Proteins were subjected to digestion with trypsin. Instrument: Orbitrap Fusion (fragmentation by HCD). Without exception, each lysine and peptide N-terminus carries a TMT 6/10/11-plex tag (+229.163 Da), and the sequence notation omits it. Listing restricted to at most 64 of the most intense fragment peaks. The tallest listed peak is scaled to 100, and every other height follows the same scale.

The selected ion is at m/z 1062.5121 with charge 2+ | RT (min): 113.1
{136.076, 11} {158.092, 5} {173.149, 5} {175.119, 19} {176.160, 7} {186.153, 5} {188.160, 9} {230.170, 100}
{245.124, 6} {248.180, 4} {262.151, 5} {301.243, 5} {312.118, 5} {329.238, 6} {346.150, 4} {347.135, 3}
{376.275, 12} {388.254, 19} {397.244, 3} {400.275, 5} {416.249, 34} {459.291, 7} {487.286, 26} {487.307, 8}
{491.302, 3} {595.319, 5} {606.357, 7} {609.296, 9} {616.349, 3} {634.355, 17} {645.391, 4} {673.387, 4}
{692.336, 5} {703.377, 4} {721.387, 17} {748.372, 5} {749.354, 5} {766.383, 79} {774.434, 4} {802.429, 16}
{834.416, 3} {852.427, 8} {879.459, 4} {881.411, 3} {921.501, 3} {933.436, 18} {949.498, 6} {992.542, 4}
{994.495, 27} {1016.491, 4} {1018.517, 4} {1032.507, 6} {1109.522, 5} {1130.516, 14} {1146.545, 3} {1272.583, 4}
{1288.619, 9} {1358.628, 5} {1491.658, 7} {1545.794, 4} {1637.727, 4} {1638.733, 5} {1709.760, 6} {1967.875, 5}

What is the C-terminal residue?
Arginine, written R.

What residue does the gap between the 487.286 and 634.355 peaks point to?
It works out to 147.069, which fits phenylalanine (F) (residue mass 147.068).

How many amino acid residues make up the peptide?
Residues: 16.

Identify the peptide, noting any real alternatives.
WAFSMYDLDGNGYISR
How sure: 0.90

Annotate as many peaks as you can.
175.119 (y1) | 262.151 (y2) | 595.319 (y5) | 766.383 (y7) | 881.411 (y8) | 994.495 (y9) | 1109.522 (y10) | 1272.583 (y11) | 1637.727 (y14) | 416.249 (b1) | 487.286 (b2) | 634.355 (b3) | 721.387 (b4) | 852.427 (b5) | 1130.516 (b7) | 1358.628 (b9) | 158.092 (y1-17) | 245.124 (y2-17) | 692.336 (y6-17) | 748.372 (y7-18) | 749.354 (y7-17) | 616.349 (b3-18) | 703.377 (b4-18) | 834.416 (b5-18) | 388.254 (a1) | 459.291 (a2) | 606.357 (a3) | 136.076 (Y immonium) | 230.170 (cleaved tag) | 1638.733 (y14 M+1)

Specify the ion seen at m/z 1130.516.
The signal at m/z 1130.516 corresponds to b7, namely the first 7 residues (WAFSMYD), charge 1+.

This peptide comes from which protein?
Neurocalcin homolog (Nca, P42325), residues 103 to 118.